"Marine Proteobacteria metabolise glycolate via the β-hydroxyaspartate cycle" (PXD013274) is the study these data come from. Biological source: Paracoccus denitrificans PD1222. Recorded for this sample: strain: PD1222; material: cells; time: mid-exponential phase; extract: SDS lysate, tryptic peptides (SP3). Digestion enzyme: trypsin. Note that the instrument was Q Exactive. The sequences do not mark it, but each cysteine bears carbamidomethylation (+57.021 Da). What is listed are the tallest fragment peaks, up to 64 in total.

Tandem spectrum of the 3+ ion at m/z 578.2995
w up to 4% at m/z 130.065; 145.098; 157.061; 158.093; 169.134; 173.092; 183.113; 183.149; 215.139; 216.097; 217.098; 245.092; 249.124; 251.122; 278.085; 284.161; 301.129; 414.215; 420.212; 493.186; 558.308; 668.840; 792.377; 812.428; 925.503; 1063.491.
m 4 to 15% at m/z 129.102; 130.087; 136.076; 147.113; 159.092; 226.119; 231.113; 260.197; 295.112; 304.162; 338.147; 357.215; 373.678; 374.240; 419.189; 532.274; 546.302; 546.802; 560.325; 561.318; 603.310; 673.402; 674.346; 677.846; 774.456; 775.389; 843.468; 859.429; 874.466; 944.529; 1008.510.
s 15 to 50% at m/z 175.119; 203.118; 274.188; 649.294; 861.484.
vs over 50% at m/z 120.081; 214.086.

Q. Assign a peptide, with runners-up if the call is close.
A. EAHPDVPIVTAALDER
How sure: 99%

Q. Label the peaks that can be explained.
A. y1-NH3 (158.093); a2 (173.092); y1 (175.119); y2 (304.162); b3 (338.147); b7(2+) (373.678); y3 (419.189); y4 (532.274); y5 (603.310); b6 (649.294); y6 (674.346); y7 (775.389); b8 (859.429); y8 (874.466)